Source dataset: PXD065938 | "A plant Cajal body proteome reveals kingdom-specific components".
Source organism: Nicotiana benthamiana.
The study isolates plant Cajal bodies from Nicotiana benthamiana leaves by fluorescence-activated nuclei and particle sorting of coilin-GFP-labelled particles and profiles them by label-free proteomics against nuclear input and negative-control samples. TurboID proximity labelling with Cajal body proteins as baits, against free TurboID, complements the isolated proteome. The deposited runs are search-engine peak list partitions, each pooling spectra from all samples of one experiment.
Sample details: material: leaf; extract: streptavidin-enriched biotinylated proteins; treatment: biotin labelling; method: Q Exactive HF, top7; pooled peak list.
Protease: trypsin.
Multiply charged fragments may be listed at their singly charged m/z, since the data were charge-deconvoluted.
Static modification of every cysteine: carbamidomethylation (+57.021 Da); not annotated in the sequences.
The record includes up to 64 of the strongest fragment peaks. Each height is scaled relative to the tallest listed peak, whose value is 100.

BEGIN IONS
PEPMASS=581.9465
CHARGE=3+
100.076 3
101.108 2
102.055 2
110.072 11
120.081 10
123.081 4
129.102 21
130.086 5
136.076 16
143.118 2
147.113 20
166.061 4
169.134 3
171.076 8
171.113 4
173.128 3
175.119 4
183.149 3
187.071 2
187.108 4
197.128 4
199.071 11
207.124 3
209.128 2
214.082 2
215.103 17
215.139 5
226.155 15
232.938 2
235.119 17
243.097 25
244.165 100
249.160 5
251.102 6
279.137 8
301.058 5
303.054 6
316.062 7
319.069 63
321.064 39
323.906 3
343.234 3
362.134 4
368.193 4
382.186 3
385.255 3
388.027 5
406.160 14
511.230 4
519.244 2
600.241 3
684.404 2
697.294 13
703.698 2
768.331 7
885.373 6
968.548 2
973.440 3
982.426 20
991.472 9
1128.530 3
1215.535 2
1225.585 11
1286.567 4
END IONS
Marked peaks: y1 +K = 147.113 | y2 +P = 244.165 | y9 = 991.472 | y10 +H = 1128.530 | y11 +P = 1225.585 | b2 +[Delta:H(2)C(2)]-TD = 243.097 | b3 +Y = 406.160 | b4 +L = 519.244 | b10 = 1215.535 | b11 +A = 1286.567 | y1-H2O = 129.102 | y1-NH3 = 130.086 | y2-H2O = 226.155 | a1 = 100.076 | a2 = 215.103 | int(AV-CO) = 143.118 | int(AV) = 171.113 | int(AD) = 187.071 | int(PH-CO) = 207.124 | int(PH) = 235.119 | int(PHF) = 382.186 | int(PHFE) = 511.230 | int(PHFEAD) = 697.294 | K immonium = 101.108 | E immonium = 102.055 | H immonium = 110.072 | F immonium = 120.081 | Y immonium = 136.076
ID: [Delta:H(2)C(2)]-TDYLPHFEADAVDPK (confidence 85%); other (confidence 15%)
Precursor error: +1.4 ppm; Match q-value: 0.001; Measured neutral mass: 1742.818 Da